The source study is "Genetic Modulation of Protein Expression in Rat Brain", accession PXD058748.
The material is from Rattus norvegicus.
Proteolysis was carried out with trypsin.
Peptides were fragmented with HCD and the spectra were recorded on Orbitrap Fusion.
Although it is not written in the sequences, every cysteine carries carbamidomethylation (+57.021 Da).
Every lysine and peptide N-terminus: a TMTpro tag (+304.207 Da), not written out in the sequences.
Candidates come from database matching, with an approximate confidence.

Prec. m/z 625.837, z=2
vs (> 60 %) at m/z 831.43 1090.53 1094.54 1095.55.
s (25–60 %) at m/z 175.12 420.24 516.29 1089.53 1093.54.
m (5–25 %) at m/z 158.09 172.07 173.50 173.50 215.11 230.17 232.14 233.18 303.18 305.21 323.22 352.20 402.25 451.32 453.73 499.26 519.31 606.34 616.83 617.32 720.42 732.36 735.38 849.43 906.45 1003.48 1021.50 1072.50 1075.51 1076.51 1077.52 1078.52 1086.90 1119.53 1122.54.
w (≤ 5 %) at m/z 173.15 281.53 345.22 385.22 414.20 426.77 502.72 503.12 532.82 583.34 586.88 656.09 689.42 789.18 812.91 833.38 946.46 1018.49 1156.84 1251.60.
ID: DVSENGIGR
Conf.: 0.99
Mods: only the fixed ones
Chemical formula: C45[13C]7H88N14[15N]2O19
Matched intensity: 39%
Cleavages seen: 8 of 8
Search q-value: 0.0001
Protein: Ankyrin 3 (Ank3, A0ABK0M8U1)
Position in protein: 2475-2483
Species: Rattus norvegicus
Observed mass: 1249.659 Da
Explained peaks: 175.12 (y1), 232.14 (y2), 345.22 (y3), 402.25 (y4), 516.29 (y5), 732.36 (y7), 831.43 (y8), 420.24 (b1), 519.31 (b2), 606.34 (b3), 735.38 (b4), 849.43 (b5), 906.45 (b6), 158.09 (y1-NH3), 215.11 (y2-NH3), 385.22 (y4-NH3), 499.26 (y5-NH3), 616.83 (precursor-H2O++), 617.32 (precursor-NH3++), 414.20 (int(ENGI)), 305.21 (cleaved tag)